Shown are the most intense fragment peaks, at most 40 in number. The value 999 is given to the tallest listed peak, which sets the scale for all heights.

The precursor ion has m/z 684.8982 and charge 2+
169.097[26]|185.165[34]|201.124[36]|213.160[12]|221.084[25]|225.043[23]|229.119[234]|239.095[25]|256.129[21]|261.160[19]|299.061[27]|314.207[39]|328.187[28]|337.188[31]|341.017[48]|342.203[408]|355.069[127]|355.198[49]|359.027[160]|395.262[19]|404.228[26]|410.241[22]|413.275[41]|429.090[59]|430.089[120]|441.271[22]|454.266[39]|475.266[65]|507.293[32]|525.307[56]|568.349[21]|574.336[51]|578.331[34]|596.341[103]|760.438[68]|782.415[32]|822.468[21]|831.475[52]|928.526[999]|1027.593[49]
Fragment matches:
m/z 169.097: internal PA
m/z 185.165: internal LV-CO
m/z 201.124: a2
m/z 213.160: internal LV
m/z 229.119: b2
m/z 256.129: internal PAS
m/z 314.207: a3
m/z 328.187: internal DLV
m/z 342.203: b3
m/z 355.198: internal VPAS
m/z 404.228: y3
m/z 413.275: a4
m/z 441.271: b4
m/z 454.266: internal PASVV
m/z 475.266: y4
m/z 525.307: internal PASVVA
m/z 574.336: y5
m/z 760.438: y7
m/z 831.475: y8
m/z 928.526: y9
m/z 1027.593: y10
Best hit: IDLVPASVVAAWK 99%
PTMs: none
Elemental formula: C65H105N15O17
Theoretical neutral mass: 1367.7813 Da
Precursor mass error: +0.4 ppm
Cleavages seen: 8 of 12
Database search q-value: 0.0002
Precursor neutral mass: 1367.782 Da

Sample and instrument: The study covers Spodoptera frugiperda and Trichoplusia ni. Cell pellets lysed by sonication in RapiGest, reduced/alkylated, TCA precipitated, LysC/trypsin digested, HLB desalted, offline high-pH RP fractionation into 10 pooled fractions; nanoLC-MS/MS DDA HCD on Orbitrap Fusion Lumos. Experimental condition: strain: High Five; material: cells; extract: tryptic peptides, high pH reversed-phase prefractionated; method: MaxQuant Andromeda peak list, HCD FTMS. Proteins were proteolysed with trypsin. Note that fragments of known charge are reported as if singly charged.